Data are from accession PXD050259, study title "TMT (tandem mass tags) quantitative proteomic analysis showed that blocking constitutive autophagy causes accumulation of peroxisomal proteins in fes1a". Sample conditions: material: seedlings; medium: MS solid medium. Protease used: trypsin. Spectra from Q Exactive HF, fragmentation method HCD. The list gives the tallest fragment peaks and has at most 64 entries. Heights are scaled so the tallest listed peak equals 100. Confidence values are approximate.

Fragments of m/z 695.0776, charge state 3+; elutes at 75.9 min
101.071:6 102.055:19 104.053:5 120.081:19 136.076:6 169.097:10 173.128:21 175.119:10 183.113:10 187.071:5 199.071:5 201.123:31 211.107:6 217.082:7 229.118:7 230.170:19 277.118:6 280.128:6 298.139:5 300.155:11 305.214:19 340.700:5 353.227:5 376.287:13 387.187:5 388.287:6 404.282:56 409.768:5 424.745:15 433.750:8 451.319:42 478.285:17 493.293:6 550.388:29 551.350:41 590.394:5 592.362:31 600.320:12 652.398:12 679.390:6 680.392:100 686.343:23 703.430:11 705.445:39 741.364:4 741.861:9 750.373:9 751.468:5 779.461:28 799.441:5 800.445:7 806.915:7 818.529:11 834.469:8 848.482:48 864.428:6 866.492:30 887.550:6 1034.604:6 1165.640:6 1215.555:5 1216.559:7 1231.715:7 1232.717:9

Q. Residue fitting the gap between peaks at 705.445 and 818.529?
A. A gap of 113.084 fits leucine or isoleucine (L/I), residue mass 113.084.

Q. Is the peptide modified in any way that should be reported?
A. The answer is yes: a TMTpro tag on the N-terminus and a TMTpro tag on K14.

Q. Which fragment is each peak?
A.
ion	m/z
y(1)	451.319
y(2)	550.388
b(2)	493.293
b(3)	592.362
b(4)	705.445
b(5)	818.529
b(7)	1034.604
b(6)-18	887.550
immonium E	102.055
intact tag	305.214

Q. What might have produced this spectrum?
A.
  (tmtpro)-STVLLSEVEDGVVK(tmtpro) | near certain, 99%
Likely also present: (tmtpro)-VFEVSLADLQGDEDNAYRK(tmtpro), charge 4, m/z 695.12; its peaks: b(2) 551.350, b(3) 680.392, b(4) 779.461, b(5) 866.492, b(8) 1165.640